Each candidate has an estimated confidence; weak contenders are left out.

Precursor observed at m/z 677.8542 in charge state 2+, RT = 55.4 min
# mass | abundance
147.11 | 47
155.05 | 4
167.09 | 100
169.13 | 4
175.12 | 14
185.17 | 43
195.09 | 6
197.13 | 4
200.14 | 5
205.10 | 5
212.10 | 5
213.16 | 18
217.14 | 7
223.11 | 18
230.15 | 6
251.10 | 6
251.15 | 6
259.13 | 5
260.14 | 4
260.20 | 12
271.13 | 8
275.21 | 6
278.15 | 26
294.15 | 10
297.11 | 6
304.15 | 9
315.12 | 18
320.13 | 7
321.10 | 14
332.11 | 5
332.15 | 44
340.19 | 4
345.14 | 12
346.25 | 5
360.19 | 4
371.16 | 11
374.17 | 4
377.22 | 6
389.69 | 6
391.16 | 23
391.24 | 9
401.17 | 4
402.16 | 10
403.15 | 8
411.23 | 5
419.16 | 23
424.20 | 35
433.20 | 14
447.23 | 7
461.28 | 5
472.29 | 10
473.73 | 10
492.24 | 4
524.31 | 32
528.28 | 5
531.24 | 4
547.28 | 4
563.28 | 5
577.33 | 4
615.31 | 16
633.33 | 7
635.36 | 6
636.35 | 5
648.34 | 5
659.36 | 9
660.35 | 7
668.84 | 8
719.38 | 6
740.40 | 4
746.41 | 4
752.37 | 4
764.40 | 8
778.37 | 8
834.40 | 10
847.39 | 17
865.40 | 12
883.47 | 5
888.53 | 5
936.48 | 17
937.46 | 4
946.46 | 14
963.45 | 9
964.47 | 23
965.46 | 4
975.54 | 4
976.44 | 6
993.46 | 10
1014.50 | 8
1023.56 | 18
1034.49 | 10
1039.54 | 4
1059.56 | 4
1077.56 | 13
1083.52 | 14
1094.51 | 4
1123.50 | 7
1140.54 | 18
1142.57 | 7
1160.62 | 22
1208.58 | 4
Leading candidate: H(+57.02)HSPVYSVIMK - 0.80
Observed mass: 1353.694 Da
Peak assignments: 147.11 is y1 | 278.15 is y2 | 391.24 is y3 | 577.33 is y5 | 740.40 is y6 | 1023.56 is y9 | 1160.62 is y10 | 332.15 is b2 | 615.31 is b5 | 778.37 is b6 | 389.69 is b6++ | 865.40 is b7 | 433.20 is b7++ | 964.47 is b8 | 1077.56 is b9 | 260.14 is y2-H2O | 411.23 is y7-H2O++ | 401.17 is b3-H2O | 847.39 is b7-H2O | 424.20 is b7-H2O++ | 946.46 is b8-H2O | 473.73 is b8-H2O++ | 1059.56 is b9-H2O | 167.09 is a1 | 304.15 is a2 | 936.48 is a8 | 668.84 is prec-H2O++ | 169.13 is internal-PV-CO | 185.17 is internal-VI-CO | 197.13 is internal-PV | 213.16 is internal-VI | 223.11 is internal-YS-CO | 251.10 is internal-YS | 447.23 is internal-SPVY

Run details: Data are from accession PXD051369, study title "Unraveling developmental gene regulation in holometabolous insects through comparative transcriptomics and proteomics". organism=Bombyx mori. Conditions of this sample: material: whole animal; time: egg, freshly laid (white); stage: egg. enzyme=trypsin. Acquired on Orbitrap Exploris 480 with HCD.